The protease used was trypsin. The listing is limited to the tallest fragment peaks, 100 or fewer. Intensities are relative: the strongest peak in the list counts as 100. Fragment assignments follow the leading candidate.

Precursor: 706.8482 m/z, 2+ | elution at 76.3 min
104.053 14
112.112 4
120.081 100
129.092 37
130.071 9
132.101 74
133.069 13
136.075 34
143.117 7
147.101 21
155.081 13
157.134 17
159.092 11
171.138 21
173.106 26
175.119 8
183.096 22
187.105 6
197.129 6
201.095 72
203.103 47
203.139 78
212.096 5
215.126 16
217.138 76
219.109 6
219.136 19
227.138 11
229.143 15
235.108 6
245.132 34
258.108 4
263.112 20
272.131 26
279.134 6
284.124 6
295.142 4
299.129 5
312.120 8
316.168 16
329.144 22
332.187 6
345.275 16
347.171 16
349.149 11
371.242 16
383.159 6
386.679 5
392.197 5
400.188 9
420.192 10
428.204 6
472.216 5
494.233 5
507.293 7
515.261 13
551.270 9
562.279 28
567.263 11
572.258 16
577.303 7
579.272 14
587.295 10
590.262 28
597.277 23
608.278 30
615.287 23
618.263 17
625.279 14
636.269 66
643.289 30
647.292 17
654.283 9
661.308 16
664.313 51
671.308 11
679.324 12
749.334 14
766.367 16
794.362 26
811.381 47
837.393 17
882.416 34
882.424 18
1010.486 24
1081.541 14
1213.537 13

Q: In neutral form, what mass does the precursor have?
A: In daltons, 1411.682, from (m/z − 1.00728) × 2.

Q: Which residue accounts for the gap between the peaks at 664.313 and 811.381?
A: The two peaks differ by 147.068; this matches phenylalanine (F), residue mass 147.068.

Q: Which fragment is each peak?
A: y1+ 132.10, y2+ 203.14, y3+ 332.19, b2+ 245.13, b3+ 316.17, b6+ 664.31, b7+ 811.38, b8+ 882.42, b9+ 1010.49, b6-NH3+ 647.29, b7-NH3+ 794.36, a2+ 217.14, int(QAE) 329.14, int(FAQ) 347.17, int(SNF) 349.15, imm. M 104.05, imm. F 120.08

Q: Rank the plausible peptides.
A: MLASNFFAQAEAL (99%)

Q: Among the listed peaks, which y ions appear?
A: y1, y2 and y3.

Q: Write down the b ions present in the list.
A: b2, b3, b6, b7, b8 and b9.

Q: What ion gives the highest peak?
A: The signal at m/z 120.081 corresponds to imm. F, namely the immonium ion of phenylalanine.

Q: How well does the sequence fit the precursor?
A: The error is +0.9 ppm, given a calculated m/z of 706.8476.